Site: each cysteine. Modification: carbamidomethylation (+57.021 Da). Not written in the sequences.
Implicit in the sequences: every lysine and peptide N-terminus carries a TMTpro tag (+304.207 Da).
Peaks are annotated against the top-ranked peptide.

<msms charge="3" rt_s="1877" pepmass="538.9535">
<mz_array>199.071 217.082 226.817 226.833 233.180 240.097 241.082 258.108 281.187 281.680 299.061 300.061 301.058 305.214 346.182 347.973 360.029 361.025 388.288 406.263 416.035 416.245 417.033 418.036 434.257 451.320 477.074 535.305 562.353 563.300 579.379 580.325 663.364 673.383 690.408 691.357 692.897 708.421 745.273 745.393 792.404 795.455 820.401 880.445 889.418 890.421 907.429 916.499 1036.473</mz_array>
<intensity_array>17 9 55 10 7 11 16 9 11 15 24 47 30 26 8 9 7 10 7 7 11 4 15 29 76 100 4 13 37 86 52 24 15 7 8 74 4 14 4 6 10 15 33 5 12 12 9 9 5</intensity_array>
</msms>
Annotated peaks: 451.320: y1+ +K | 579.379: y2+ +Q | 708.421: y3+ +E | 795.455: y4+ +S | 434.257: b1+ +E | 563.300: b2+ +E | 691.357: b3+ +Q | 820.401: b4+ +E | 907.429: b5+ +S | 1036.473: b6+ +E | 562.353: y2-NH3+ | 281.680: y2-NH3++ | 690.408: y3-H2O+ | 889.418: b5-H2O+ | 406.263: a1+ | 535.305: a2+ | 663.364: a3+ | 792.404: a4+ | 199.071: int(ES-H2O) | 217.082: int(ES) | 240.097: int(EQ-H2O) | 258.108: int(EQ) | 305.214: intact tag | 890.421: b5-H2O+ isotope
Interpretation: EEQESEQK
Certainty: 0.99
Modified residues: only the fixed ones
Monoisotopic mass: 1613.8394 Da
Backbone bonds with an ion: 7 of 7
Residues whose order the peaks leave open: none

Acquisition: Enzymatic digestion was performed using trypsin. Data acquired on Orbitrap Fusion Lumos.